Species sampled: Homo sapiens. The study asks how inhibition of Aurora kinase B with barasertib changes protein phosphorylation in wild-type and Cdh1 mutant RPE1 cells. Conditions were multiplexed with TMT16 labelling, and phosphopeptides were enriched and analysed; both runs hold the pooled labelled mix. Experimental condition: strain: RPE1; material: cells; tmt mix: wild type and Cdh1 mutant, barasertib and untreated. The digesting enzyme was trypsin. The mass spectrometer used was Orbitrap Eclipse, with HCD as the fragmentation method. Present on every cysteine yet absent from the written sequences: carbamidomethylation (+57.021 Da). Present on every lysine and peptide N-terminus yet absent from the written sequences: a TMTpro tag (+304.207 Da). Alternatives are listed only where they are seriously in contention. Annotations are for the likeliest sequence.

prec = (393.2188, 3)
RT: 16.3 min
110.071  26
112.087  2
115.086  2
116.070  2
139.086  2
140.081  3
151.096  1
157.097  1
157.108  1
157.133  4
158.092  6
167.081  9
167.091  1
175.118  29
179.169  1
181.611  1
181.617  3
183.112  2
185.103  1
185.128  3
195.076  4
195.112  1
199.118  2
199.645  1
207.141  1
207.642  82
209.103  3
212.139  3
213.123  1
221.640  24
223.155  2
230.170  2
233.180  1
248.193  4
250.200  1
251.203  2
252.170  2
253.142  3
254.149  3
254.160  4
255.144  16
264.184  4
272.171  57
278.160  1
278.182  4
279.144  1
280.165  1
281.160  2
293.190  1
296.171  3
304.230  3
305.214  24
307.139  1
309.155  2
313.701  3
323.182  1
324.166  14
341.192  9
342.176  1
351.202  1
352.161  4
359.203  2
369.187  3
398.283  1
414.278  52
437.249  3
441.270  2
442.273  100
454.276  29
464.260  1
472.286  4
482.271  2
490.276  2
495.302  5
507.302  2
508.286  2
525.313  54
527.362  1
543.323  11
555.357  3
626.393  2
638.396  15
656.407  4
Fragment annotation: {"175.118": "y1", "272.171": "y2", "442.273": "b1", "221.640": "b1^2", "555.357": "b2", "278.182": "b2^2", "626.393": "b3", "313.701": "b3^2", "157.108": "y1-H2O", "158.092": "y1-NH3", "254.160": "y2-H2O", "255.144": "y2-NH3", "341.192": "y3-H3PO4", "454.276": "y4-H3PO4", "525.313": "y5-H3PO4", "638.396": "y6-H3PO4", "414.278": "a1", "527.362": "a2", "157.133": "internal IA-CO", "185.128": "internal IA", "110.071": "imm. H", "112.087": "imm. R-NH3", "305.214": "whole tag"}
Sequence: HIALS[+79.9663]PR - 85%; or HLALS[+79.9663]PR - 15%
The sequence fits with Ile and with Leu.
Modifications: phosphorylation on S5 | Matched intensity: 67% | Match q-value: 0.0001 | Precursor neutral mass: 1176.635 Da | Stretches of unproven order: L4-S5